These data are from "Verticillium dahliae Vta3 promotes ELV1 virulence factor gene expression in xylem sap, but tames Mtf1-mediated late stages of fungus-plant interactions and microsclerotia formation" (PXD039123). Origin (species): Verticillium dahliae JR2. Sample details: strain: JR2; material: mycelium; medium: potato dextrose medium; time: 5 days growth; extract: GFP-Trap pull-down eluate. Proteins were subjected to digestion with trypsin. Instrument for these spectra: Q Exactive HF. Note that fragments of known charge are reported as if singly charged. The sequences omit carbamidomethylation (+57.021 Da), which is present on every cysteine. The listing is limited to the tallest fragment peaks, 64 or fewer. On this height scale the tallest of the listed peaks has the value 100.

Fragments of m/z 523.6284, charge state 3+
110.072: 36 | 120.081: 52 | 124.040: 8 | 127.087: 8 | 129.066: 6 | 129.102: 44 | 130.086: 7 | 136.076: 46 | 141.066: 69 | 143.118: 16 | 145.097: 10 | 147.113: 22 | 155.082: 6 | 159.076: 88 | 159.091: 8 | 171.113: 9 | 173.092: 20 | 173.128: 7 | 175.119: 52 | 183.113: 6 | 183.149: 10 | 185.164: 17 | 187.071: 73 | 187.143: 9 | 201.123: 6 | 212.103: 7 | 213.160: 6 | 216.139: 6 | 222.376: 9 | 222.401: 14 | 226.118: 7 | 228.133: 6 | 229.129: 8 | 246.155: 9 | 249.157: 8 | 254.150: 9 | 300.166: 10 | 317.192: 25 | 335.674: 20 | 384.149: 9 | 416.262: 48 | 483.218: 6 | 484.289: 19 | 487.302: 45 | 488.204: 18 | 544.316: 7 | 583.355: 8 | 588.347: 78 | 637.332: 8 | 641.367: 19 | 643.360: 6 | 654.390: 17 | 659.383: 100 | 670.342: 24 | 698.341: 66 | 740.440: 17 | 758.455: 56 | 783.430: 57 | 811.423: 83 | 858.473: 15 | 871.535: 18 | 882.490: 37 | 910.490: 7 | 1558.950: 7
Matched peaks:
143.118,VA-CO internal
145.097,AT-CO internal
155.082,AT-H2O internal
171.113,VA internal
173.092,AT internal
175.119,y1
185.164,LV-CO internal
213.160,LV internal
229.129,y2-NH3
246.155,y2
300.166,y3-NH3
317.192,y3
416.262,y4
487.302,y5
488.204,b4
588.347,y6
641.367,y7-H2O
659.383,y7
670.342,a6
698.341,b6
740.440,y8-H2O
758.455,y8
783.430,a7
811.423,b7
871.535,y9
910.490,b8
Potential peptides:
1. NGRCPILVATAVAAR (prob. 99%)
Modifications: only the fixed ones | Elemental formula: C66H117N23O19S | Precursor error: +1.1 ppm | Intensity explained: 53% | Neutral mass: 1567.863 Da